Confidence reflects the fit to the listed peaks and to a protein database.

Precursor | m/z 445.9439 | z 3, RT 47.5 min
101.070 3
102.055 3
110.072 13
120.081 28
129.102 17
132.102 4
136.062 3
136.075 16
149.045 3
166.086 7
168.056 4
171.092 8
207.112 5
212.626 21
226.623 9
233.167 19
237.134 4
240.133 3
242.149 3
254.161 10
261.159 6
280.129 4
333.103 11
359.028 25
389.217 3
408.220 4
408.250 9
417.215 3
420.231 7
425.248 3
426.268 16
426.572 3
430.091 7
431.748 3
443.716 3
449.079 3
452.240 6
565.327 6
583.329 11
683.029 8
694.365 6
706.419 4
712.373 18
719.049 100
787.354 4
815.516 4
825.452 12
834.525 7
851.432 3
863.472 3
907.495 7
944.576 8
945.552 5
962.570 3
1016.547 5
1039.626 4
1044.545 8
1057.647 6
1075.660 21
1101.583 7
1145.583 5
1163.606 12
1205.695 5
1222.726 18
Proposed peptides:
* IFIQKKAVKNF (prob. 55%)
* LFIQKKAVKNF (prob. 40%)
Peak identities under the best match:
166.086  y1
280.129  y2
408.220  y3
706.419  y6
834.525  y7
962.570  y8
1075.660  y9
1222.726  y10
408.250  y10+++
261.159  b2
945.552  y8-NH3
1205.695  y10-NH3
233.167  a2
389.217  internal FIQ
101.070  imm Q
120.081  imm F

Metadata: The sample was obtained from Homo sapiens. Recorded for this sample: extract: MHC class I immunoprecipitated peptides. Note that the peptides were measured with no protease digestion. Note that the instrument was orbitrap.